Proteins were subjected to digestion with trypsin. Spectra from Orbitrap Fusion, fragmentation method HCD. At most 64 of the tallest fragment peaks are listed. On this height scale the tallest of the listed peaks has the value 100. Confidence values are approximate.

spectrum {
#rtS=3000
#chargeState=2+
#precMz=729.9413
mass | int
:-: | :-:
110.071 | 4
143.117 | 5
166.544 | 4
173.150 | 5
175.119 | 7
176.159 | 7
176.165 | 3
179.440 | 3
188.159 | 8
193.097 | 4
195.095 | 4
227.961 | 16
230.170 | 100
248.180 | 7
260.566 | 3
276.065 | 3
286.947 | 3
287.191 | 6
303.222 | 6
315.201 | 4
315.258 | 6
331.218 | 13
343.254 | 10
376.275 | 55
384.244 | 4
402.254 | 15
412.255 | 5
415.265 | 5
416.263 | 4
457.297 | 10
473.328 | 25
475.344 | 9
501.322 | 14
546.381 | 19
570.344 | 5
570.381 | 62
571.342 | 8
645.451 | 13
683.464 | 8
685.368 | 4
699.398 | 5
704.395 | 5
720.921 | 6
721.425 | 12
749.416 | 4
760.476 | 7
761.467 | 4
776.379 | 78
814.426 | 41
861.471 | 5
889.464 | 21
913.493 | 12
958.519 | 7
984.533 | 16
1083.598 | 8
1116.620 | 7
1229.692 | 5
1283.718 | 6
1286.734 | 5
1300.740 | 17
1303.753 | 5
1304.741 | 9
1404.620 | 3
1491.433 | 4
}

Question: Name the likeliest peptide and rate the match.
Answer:
1. (tmt)-LNNQDVAVK(tmt) (90%)

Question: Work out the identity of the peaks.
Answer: 376.28 y1, 475.34 y2, 546.38 y3, 645.45 y4, 760.48 y5, 1116.62 y8, 343.25 b1, 457.30 b2, 571.34 b3, 699.40 b4, 814.43 b5, 913.49 b6, 984.53 b7, 1083.60 b8, 315.26 a1, 721.43 prec-NH3²⁺, 230.17 cleaved tag

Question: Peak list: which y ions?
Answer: y1, y2, y3, y4, y5 and y8.

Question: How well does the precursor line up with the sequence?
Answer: Computed m/z 729.9377, giving +5.0 ppm error.

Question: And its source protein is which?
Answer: Serine/threonine-protein kinase receptor (put, Q24229), residues 221 to 229.

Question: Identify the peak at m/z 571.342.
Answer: You are looking at b3 at m/z 571.342, which corresponds to the first 3 residues (LNN), charge 1+.